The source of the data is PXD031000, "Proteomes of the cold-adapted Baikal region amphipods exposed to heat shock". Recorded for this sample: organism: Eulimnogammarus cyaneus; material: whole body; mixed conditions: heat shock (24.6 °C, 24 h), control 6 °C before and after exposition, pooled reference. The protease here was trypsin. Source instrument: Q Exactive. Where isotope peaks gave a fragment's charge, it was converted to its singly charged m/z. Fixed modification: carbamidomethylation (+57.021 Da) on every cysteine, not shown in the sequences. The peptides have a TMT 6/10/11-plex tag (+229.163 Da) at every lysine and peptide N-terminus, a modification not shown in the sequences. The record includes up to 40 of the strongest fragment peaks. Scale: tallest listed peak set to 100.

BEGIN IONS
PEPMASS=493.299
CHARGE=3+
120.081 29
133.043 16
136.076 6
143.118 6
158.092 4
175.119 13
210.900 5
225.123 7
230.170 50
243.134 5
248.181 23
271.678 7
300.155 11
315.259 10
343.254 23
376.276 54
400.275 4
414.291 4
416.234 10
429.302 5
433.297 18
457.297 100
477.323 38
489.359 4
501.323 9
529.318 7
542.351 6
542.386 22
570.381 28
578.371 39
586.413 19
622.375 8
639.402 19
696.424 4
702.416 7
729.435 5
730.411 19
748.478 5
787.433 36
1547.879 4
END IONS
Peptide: INICGLTTK - secure
PTMs: only the fixed ones
Elemental formula: C59[13C]8H118N14[15N]2O18S
Theoretical neutral mass: 1476.8740 Da
Intensity explained: 66%
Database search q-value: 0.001
Fragment annotation: 376.276 -> y1, 477.323 -> y2, 578.371 -> y3, 748.478 -> y5, 343.254 -> b1, 457.297 -> b2, 570.381 -> b3, 730.411 -> b4, 787.433 -> b5, 315.259 -> a1, 429.302 -> a2, 542.386 -> a3, 702.416 -> a4, 133.043 -> imm(C(cam)), 230.170 -> whole tag